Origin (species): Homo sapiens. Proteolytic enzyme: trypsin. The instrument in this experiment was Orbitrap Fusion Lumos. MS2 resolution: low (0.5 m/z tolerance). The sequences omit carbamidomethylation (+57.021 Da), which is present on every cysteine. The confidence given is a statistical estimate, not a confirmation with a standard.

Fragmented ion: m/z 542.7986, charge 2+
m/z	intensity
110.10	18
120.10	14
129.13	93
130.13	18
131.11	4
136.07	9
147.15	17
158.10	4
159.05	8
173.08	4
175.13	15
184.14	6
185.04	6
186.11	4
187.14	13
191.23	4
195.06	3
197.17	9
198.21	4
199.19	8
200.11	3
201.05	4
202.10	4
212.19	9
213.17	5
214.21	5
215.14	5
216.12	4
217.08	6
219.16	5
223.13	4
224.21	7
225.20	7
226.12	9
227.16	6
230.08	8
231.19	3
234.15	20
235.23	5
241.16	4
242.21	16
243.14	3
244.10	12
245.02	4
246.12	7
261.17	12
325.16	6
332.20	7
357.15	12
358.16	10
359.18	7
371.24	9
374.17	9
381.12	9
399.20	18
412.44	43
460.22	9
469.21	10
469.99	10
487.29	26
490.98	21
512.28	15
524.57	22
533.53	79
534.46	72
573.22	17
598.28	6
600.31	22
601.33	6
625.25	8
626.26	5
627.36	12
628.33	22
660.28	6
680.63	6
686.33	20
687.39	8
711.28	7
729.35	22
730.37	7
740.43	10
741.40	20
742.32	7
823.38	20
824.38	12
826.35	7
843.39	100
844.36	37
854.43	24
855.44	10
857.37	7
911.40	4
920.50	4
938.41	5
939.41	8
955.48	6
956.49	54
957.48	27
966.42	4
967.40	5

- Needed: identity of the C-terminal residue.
  Lysine, i.e. K.

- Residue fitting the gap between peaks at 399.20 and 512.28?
  The spacing of 113.08 matches leucine or isoleucine (L/I), whose residue mass is 113.08.

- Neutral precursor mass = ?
  1083.583 Da, calculated as (m/z − 1.00728) × 2.

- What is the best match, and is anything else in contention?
  NFHLIQANK 0.99

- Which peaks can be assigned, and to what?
  y1-H2O = 129.13; p-H2O(2+) = 533.53; y7(2+) = 412.44; y6 = 686.33; y7 = 823.38; b3 = 399.20; Imm-H = 110.10; y1 = 147.15; y5 = 573.22; b4 = 512.28; Imm-F = 120.10; y2-NH3 or b2-H2O = 244.10; y2 = 261.17; b3-H2O = 381.12; y4 = 460.22; b5 = 625.25; y6 isotope = 687.39; y3 = 332.20; b8 = 938.41

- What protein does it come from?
  Mesoderm induction early response protein 2 (MIER2, Q8N344), residues 320 to 328.

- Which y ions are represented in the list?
  y1, y2, y3, y4, y5, y6 and y7.